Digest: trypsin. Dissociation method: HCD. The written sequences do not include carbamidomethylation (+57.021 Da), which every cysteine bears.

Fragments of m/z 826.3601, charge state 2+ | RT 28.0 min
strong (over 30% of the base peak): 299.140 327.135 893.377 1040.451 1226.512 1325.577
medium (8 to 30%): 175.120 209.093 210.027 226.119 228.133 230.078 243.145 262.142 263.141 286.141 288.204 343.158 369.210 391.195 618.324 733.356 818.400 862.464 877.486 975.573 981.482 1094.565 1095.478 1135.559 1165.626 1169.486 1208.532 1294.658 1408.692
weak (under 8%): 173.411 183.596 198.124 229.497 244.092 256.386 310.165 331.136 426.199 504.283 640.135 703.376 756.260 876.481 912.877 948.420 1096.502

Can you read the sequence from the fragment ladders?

Precursor (2+) at m/z 826.3601: neutral mass 1650.706 Da.

Reading from the C-terminal end, the y series starts at water plus a proton (19.018):
y1 175.120: +156.102 = R
y3 391.195: +216.075 = a mass that would fit D + T, or E + S
y4 504.283: +113.088 = L/I
y5 618.324: +114.041 = N
y6 733.356: +115.032 = D
y7 893.377: +160.021 = C(+57.02)
y8 1040.451: +147.074 = F
y9 1169.486: +129.035 = E
y10 1226.512: +57.026 = G
y11 1325.577: +99.065 = V
From the final y ion to the whole peptide (MH+): 326.14 = tentatively Y + Y

b series, reading in from the N-terminus, initial value a proton (1.007):
b2 327.135: +326.128 = tentatively Y + Y
b3 426.199: +99.064 = V

What the steps support is (326.128 Da)VGEFCDNL(216.075 Da)R; they leave the rest open. L is written for L/I.

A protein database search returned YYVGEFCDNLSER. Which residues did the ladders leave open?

YY weighs 326.127, for the gap of 326.128.
SE weighs 216.075, for the gap of 216.075.
Calculated mass 1650.698 Da; observed 1650.706 Da.

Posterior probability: 99%
Explained peaks: 175.120 is y1, 228.133 is NL internal, 230.078 is DN internal, 263.141 is YV internal, 286.141 is VGE internal, 299.140 is a2, 327.135 is b2, 391.195 is y3, 426.199 is b3, 504.283 is y4, 618.324 is y5, 733.356 is y6, 893.377 is y7, 1040.451 is y8, 1169.486 is y9, 1226.512 is y10, 1325.577 is y11